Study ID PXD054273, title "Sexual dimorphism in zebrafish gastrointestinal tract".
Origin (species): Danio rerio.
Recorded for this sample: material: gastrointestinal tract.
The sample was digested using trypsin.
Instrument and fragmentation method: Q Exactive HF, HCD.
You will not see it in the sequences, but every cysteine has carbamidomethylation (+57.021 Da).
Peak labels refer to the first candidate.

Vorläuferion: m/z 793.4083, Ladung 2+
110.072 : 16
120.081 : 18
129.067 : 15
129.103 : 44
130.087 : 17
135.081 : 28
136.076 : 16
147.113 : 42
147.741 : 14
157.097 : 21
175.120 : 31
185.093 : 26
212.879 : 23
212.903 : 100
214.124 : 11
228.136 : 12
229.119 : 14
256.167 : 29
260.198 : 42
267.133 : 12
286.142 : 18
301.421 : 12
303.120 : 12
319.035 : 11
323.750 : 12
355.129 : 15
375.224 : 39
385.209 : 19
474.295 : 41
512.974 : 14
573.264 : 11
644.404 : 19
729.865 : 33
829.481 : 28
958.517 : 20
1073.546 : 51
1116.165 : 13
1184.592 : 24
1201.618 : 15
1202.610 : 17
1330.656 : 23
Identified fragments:
147.113,y1 +K
260.198,y2 +L
375.224,y3 +D
474.295,y4 +V
644.404,y6 +GI
829.481,y8 +GQ
958.517,y9 +E
1073.546,y10 +D
1201.618,y11 +Q
1330.656,y12 +E
157.097,b2 +VG
256.167,b3 +V
385.209,b4 +E
130.087,y1-NH3
1184.592,y11-NH3
129.103,a2
229.119,int(VE)
286.142,int(GVE)
Peptide: VGVEQDEGQGIVDLK
Estimated confidence: confident
Elemental formula: C67H112N18O26; Calculated monoisotopic mass: 1584.7995 Da; Cleavages seen: 11 of 14; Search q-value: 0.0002; Protein match: Fumarylacetoacetate hydrolase domain-containing protein 2A isoform X1 (fahd2a, A0A8M9QDP1); Protein positions: 47-61; Taxon: Danio rerio; Precursor neutral mass: 1584.802 Da; Residues whose order the peaks leave open: V1-G2, G8-Q9, G10-I11